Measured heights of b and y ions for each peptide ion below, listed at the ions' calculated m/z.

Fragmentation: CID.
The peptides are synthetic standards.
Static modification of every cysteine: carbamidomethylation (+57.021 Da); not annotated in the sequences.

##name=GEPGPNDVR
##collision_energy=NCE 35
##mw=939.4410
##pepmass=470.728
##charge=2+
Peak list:
175.119 (1) [y1]
187.071 (2) [b2]
274.187 (4) [y2]
284.124 (1) [b3]
300.659 (1) [y5(2+)]
341.146 (1) [b4]
377.696 (100) [y7(2+)]
389.214 (1) [y3]
438.198 (1) [b5]
442.217 (1) [y8(2+)]
503.257 (1) [y4]
552.241 (1) [b6]
600.310 (1) [y5]
657.331 (1) [y6]
667.268 (1) [b7]
754.384 (6) [y7]
766.337 (1) [b8]

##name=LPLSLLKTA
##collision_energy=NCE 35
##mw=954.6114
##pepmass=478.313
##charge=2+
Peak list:
191.103 (12) [y2]
211.144 (16) [b2]
273.186 (1) [y5(2+)]
316.703 (1) [y6(2+)]
319.198 (8) [y3]
324.228 (8) [b3]
373.245 (5) [y7(2+)]
383.265 (2) [b7(2+)]
411.260 (6) [b4]
421.771 (100) [y8(2+)]
432.282 (14) [y4]
433.789 (13) [b8(2+)]
524.344 (10) [b5]
545.366 (11) [y5]
632.398 (31) [y6]
637.428 (13) [b6]
745.482 (28) [y7]
765.523 (31) [b7]
842.535 (10) [y8]
866.571 (2) [b8]

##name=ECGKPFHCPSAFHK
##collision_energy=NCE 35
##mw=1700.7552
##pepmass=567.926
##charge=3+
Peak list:
216.124 (2) [y3(2+)]
238.102 (3) [b4(2+)]
284.172 (4) [y2]
290.081 (10) [b2]
295.158 (2) [y5(2+)]
343.685 (17) [y6(2+)]
347.102 (6) [b3]
360.163 (4) [b6(2+)]
423.700 (51) [y7(2+)]
428.692 (10) [b7(2+)]
431.240 (6) [y3]
475.197 (20) [b4]
492.229 (17) [y8(2+)]
502.277 (20) [y4]
508.707 (33) [b8(2+)]
557.234 (31) [b9(2+)]
565.764 (1) [y9(2+)]
572.250 (2) [b5]
589.309 (6) [y5]
600.750 (4) [b10(2+)]
614.290 (88) [y10(2+)]
636.268 (5) [b11(2+)]
678.338 (12) [y11(2+)]
686.362 (100) [y6]
706.848 (31) [y12(2+)]
709.803 (5) [b12(2+)]
719.318 (4) [b6]
778.332 (100) [b13(2+)]
786.864 (56) [y13(2+)]
846.393 (21) [y7]
856.377 (13) [b7]
983.452 (1) [y8]
1016.408 (6) [b8]
1130.520 (2) [y9]
1200.492 (1) [b10]
1418.598 (2) [b12]

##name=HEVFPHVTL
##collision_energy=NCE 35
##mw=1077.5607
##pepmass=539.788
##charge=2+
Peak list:
233.150 (5) [y2]
235.142 (1) [y4(2+)]
257.126 (1) [b4(2+)]
267.109 (9) [b2]
305.653 (1) [b5(2+)]
332.218 (2) [y3]
357.203 (1) [y6(2+)]
366.177 (4) [b3]
374.182 (100) [b6(2+)]
406.737 (1) [y7(2+)]
423.716 (68) [b7(2+)]
469.277 (2) [y4]
471.258 (1) [y8(2+)]
474.240 (57) [b8(2+)]
513.246 (9) [b4]
566.330 (8) [y5]
610.298 (8) [b5]
713.398 (4) [y6]
747.357 (14) [b6]
812.466 (9) [y7]
846.426 (9) [b7]
941.509 (5) [y8]
947.473 (1) [b8]

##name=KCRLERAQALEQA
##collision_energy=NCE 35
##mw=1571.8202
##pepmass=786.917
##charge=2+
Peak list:
289.133 (1) [b2]
347.156 (1) [y3]
422.235 (2) [b6(2+)]
443.741 (1) [y8(2+)]
445.234 (6) [b3]
457.753 (2) [b7(2+)]
460.240 (1) [y4]
521.782 (7) [b8(2+)]
531.277 (2) [y5]
557.301 (7) [b9(2+)]
558.318 (4) [b4]
613.843 (13) [b10(2+)]
642.855 (10) [y11(2+)]
659.336 (4) [y6]
678.364 (100) [b11(2+)]
687.361 (36) [b5]
722.870 (22) [y12(2+)]
730.373 (2) [y7]
742.394 (47) [b12(2+)]
843.462 (5) [b6]
886.474 (29) [y8]
914.499 (4) [b7]
1015.517 (6) [y9]
1042.557 (1) [b8]
1113.595 (1) [b9]
1128.601 (14) [y10]
1226.679 (1) [b10]
1284.702 (1) [y11]
1355.721 (1) [b11]
1444.733 (1) [y12]

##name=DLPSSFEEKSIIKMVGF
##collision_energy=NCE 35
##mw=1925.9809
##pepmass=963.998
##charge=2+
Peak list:
322.176 (4) [y3]
326.171 (1) [b3]
413.203 (3) [b4]
453.217 (6) [y4]
500.235 (72) [b5]
517.245 (2) [b9(2+)]
576.328 (3) [y10(2+)]
581.312 (27) [y5]
617.304 (5) [b11(2+)]
647.304 (9) [b6]
673.846 (13) [b12(2+)]
694.396 (26) [y6]
714.384 (19) [y12(2+)]
757.900 (26) [y13(2+)]
776.346 (10) [b7]
801.416 (17) [y14(2+)]
803.413 (78) [b14(2+)]
807.480 (35) [y7]
849.942 (100) [y15(2+)]
852.948 (47) [b15(2+)]
881.458 (78) [b16(2+)]
894.512 (18) [y8]
905.389 (31) [b8]
906.484 (99) [y16(2+)]
1022.607 (19) [y9]
1033.484 (15) [b9]
1120.516 (17) [b10]
1151.649 (13) [y10]
1233.600 (28) [b11]
1280.692 (19) [y11]
1346.684 (38) [b12]
1427.760 (8) [y12]
1474.779 (13) [b13]
1514.792 (5) [y13]
1601.824 (5) [y14]
1605.819 (5) [b14]
1698.877 (6) [y15]
1704.888 (1) [b15]

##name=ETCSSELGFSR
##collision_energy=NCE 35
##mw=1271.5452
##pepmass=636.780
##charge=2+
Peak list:
231.098 (2) [b2]
262.151 (34) [y2]
290.166 (1) [y5(2+)]
391.128 (2) [b3]
398.203 (1) [y7(2+)]
409.219 (22) [y3]
466.241 (100) [y4]
478.160 (3) [b4]
521.735 (50) [y9(2+)]
565.192 (5) [b5]
572.259 (13) [y10(2+)]
579.325 (57) [y5]
694.235 (4) [b6]
708.367 (37) [y6]
795.400 (29) [y7]
807.319 (7) [b7]
864.340 (4) [b8]
882.432 (30) [y8]
1011.409 (8) [b9]
1042.462 (9) [y9]
1098.441 (6) [b10]
1143.510 (2) [y10]

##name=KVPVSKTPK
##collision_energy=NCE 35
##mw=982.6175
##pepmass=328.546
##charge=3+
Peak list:
122.586 (1) [y2(2+)]
147.113 (16) [y1]
163.115 (1) [b3(2+)]
173.110 (5) [y3(2+)]
228.171 (6) [b2]
237.158 (32) [y4(2+)]
244.166 (66) [y2]
256.166 (4) [b5(2+)]
280.674 (10) [y5(2+)]
320.213 (7) [b6(2+)]
325.223 (1) [b3]
345.213 (13) [y3]
378.734 (100) [y7(2+)]
419.263 (14) [b8(2+)]
424.292 (10) [b4]
428.269 (62) [y8(2+)]
473.308 (16) [y4]
511.324 (2) [b5]
560.340 (13) [y5]
639.419 (1) [b6]
659.409 (2) [y6]
740.466 (1) [b7]
756.461 (1) [y7]

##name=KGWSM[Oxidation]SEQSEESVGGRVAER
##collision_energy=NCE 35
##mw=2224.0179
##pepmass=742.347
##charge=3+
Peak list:
230.121 (1) [b4(2+)]
304.162 (1) [y2]
344.198 (3) [y6(2+)]
347.155 (1) [b6(2+)]
372.203 (6) [b3]
375.199 (3) [y3]
411.676 (1) [b7(2+)]
422.243 (5) [y8(2+)]
459.235 (4) [b4]
465.759 (23) [y9(2+)]
474.267 (5) [y4]
519.221 (2) [b9(2+)]
530.281 (24) [y10(2+)]
583.743 (4) [b10(2+)]
594.802 (3) [y11(2+)]
606.270 (3) [b5]
630.368 (6) [y5]
638.318 (18) [y12(2+)]
648.264 (4) [b11(2+)]
687.390 (5) [y6]
693.302 (13) [b6]
702.347 (20) [y13(2+)]
741.314 (1) [b13(2+)]
766.869 (14) [y14(2+)]
798.336 (1) [b15(2+)]
810.385 (42) [y15(2+)]
822.345 (7) [b7]
843.480 (2) [y8]
876.386 (5) [b16(2+)]
883.902 (20) [y16(2+)]
925.921 (2) [b17(2+)]
927.418 (38) [y17(2+)]
930.512 (3) [y9]
950.404 (5) [b8]
961.439 (5) [b18(2+)]
1020.458 (22) [y18(2+)]
1025.960 (29) [b19(2+)]
1037.436 (2) [b9]
1048.969 (100) [y19(2+)]
1059.554 (1) [y10]
1166.478 (3) [b10]
1188.597 (1) [y11]
1295.521 (3) [b11]
1382.553 (1) [b12]
1481.621 (1) [b13]
1538.643 (1) [b14]

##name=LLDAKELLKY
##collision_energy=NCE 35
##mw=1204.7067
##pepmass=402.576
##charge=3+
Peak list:
182.081 (2) [y1]
212.134 (1) [y3(2+)]
227.175 (9) [b2]
268.676 (1) [y4(2+)]
271.171 (1) [b5(2+)]
310.176 (2) [y2]
333.197 (1) [y5(2+)]
335.692 (1) [b6(2+)]
342.202 (4) [b3]
392.234 (1) [b7(2+)]
397.245 (1) [y6(2+)]
413.239 (1) [b4]
423.260 (1) [y3]
432.763 (15) [y7(2+)]
448.776 (1) [b8(2+)]
490.277 (100) [y8(2+)]
512.824 (1) [b9(2+)]
536.344 (1) [y4]
541.334 (1) [b5]
546.819 (16) [y9(2+)]
665.387 (1) [y5]
670.377 (1) [b6]
783.461 (1) [b7]
793.482 (1) [y6]
864.519 (1) [y7]
896.545 (1) [b8]
979.546 (1) [y8]

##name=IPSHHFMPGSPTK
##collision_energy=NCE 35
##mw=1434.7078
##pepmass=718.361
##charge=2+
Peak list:
211.144 (1) [b2]
248.160 (1) [y2]
298.176 (2) [b3]
345.213 (21) [y3]
359.184 (1) [y7(2+)]
360.185 (1) [b6(2+)]
432.245 (4) [y4]
435.235 (11) [b4]
474.231 (2) [b8(2+)]
489.267 (5) [y5]
501.247 (14) [y9(2+)]
546.258 (4) [b10(2+)]
569.777 (47) [y10(2+)]
572.294 (19) [b5]
586.320 (100) [y6]
594.785 (3) [b11(2+)]
613.293 (40) [y11(2+)]
645.308 (10) [b12(2+)]
661.819 (96) [y12(2+)]
719.362 (1) [b6]
850.403 (70) [b7]
864.428 (51) [y8]
947.456 (3) [b8]
1001.487 (58) [y9]
1004.477 (4) [b9]
1091.509 (21) [b10]
1138.546 (10) [y10]
1188.562 (1) [b11]
1225.578 (13) [y11]
1289.609 (3) [b12]
1322.631 (1) [y12]

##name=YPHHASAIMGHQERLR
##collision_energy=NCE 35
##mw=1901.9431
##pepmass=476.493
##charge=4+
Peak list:
175.119 (2) [y1]
179.085 (1) [b4(3+)]
191.787 (1) [y4(3+)]
222.656 (1) [y3(2+)]
231.775 (1) [b6(3+)]
255.454 (1) [b7(3+)]
261.123 (12) [b2]
268.124 (3) [b4(2+)]
280.160 (3) [y6(3+)]
287.177 (1) [y4(2+)]
288.203 (1) [y2]
293.149 (1) [b8(3+)]
299.167 (4) [y7(3+)]
303.643 (6) [b5(2+)]
336.829 (1) [b9(3+)]
342.847 (19) [y8(3+)]
347.159 (9) [b6(2+)]
351.206 (2) [y5(2+)]
355.836 (2) [b10(3+)]
380.542 (13) [y9(3+)]
382.677 (16) [b7(2+)]
398.182 (8) [b3]
404.221 (13) [y10(3+)]
419.736 (17) [y6(2+)]
433.231 (8) [y11(3+)]
439.219 (25) [b8(2+)]
444.208 (15) [b12(3+)]
444.304 (15) [y3]
448.246 (88) [y7(2+)]
456.910 (37) [y12(3+)]
487.223 (2) [b13(3+)]
502.597 (38) [y13(3+)]
504.740 (12) [b9(2+)]
513.767 (83) [y8(2+)]
533.250 (4) [b10(2+)]
535.241 (10) [b4]
539.256 (1) [b14(3+)]
548.283 (94) [y14(3+)]
570.309 (43) [y9(2+)]
573.347 (2) [y4]
580.634 (100) [y15(3+)]
605.827 (46) [y10(2+)]
606.278 (46) [b5]
649.343 (33) [y11(2+)]
684.862 (16) [y12(2+)]
693.310 (2) [b6]
701.405 (1) [y5]
730.330 (2) [b13(2+)]
753.391 (19) [y13(2+)]
764.347 (10) [b7]
808.381 (1) [b14(2+)]
821.921 (1) [y14(2+)]
838.464 (1) [y6]
877.432 (4) [b8]
895.486 (1) [y7]
1008.472 (1) [b9]
1065.493 (1) [b10]